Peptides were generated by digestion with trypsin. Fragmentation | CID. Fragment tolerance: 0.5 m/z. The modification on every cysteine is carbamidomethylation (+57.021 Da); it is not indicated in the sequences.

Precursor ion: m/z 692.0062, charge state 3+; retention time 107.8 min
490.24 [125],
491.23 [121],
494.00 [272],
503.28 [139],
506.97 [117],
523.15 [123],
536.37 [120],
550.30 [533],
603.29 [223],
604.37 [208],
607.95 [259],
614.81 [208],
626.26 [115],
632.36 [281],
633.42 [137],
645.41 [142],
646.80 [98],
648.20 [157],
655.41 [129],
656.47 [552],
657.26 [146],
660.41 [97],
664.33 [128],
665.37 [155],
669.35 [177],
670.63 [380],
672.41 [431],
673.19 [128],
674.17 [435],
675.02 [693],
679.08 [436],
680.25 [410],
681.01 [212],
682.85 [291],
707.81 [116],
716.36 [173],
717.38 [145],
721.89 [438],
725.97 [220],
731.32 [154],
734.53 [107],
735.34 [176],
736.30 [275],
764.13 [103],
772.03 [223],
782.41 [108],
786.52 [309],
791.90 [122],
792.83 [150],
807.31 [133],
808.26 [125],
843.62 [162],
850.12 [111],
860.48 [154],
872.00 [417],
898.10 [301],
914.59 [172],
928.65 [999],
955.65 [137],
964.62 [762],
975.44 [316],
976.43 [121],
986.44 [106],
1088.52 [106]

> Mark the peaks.
ion	m/z
y4+	503.28
y5+	632.36
y6+	731.32
y7+	860.48
y8+	975.44
y9+	1088.52
b8+	986.44
b8++	494.00
b9++	550.30
b10++	607.95
b11++	672.41
b12++	721.89
b13++	786.52
b14++	843.62
b16++	964.62
y5+ isotope	633.42
y8+ isotope	976.43

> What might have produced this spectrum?
1. DIRDPM[Oxidation]ELLDEVENELK (confident, 99%)

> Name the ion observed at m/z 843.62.
It is b14++ at m/z 843.62: the first 14 residues (DIRDPMELLDEVEN), charge 2+.